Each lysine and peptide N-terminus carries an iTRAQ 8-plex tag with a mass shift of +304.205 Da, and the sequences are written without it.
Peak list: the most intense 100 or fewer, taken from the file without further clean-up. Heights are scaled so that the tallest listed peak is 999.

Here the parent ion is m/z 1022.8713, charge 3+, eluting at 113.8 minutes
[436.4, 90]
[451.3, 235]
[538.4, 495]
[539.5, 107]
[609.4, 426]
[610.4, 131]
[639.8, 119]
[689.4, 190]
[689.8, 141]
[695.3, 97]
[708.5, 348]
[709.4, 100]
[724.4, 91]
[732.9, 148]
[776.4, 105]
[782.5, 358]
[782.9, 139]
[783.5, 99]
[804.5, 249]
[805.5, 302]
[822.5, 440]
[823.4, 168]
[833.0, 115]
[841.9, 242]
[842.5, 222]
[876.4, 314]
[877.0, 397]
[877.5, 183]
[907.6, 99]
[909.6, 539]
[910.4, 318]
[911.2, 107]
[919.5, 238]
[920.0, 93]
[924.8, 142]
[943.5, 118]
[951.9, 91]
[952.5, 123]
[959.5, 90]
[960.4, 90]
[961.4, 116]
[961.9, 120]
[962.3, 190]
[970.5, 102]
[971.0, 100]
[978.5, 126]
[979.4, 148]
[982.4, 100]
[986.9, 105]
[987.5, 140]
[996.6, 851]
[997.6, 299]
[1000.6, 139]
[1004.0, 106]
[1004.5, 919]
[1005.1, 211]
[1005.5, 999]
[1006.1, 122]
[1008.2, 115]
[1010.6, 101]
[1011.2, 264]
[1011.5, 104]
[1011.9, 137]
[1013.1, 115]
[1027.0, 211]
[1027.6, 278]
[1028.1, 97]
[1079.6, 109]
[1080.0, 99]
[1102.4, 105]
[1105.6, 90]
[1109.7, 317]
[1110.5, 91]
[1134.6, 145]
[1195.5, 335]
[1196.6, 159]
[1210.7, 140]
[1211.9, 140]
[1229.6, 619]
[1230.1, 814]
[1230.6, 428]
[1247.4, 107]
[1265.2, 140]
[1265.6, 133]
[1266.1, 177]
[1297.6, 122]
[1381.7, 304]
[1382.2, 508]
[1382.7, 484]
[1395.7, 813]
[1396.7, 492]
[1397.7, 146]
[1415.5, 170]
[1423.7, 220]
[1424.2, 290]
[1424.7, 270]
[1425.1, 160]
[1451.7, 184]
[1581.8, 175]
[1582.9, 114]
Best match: MSGDLSSNVTVSVTSSTISSNVASK
Estimated probability: 0.99
Modifications: only the fixed ones
Molecular formula: C113[13C]14H220N34[15N]2O48S
Error: -3.0 ppm
Share of listed intensity explained: 42%
Cleavages seen: 16 of 24
Species: Homo sapiens
Observed mass: 3065.592 Da
Stretches of unproven order: M1-D4, L5-S7, N8-V9, T10-V11, S12-V13
Assignments: 996.6 [y7], 1230.1 [b22++], 1395.7 [b11], 909.6 [y6], 538.4 [y2], 1396.7 [b11 iso1], 822.5 [y5], 609.4 [y3], 782.5 [b13-H2O++], 708.5 [y4], 1195.5 [b9], 910.4 [y6 iso1], 1109.7 [y8], 805.5 [y5-NH3], 997.6 [y7 iso1], 804.5 [y5-H2O], 841.9 [b14++], 451.3 [y1], 1581.8 [b13], 823.4 [y5 iso1], 1196.6 [b9 iso1], 1265.2 [b23++], 1210.7 [y9], 610.4 [y3 iso1], 1297.6 [y10], 833.0 [b14-H2O++], 1582.9 [b13 iso1], 539.5 [y2 iso1], 982.4 [b7], 709.4 [y4 iso1], 1080.0 [b19++], 695.3 [b4], 1110.5 [y8 iso1]

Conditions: This one is from Homo sapiens. Recorded for this sample: material: brain frontal lobe extract; clinical group: non-dementia postmortem; extract: streptavidin affinity capture eluate with biotinylated somatostatin peptide baits; mixed baits: SST28, SST14, SST14Δ7–10 control. The digesting enzyme was trypsin. Peptides were fragmented with CID and the spectra were recorded on Orbitrap Fusion ETD. Fragment m/z values are accurate only to about 0.5.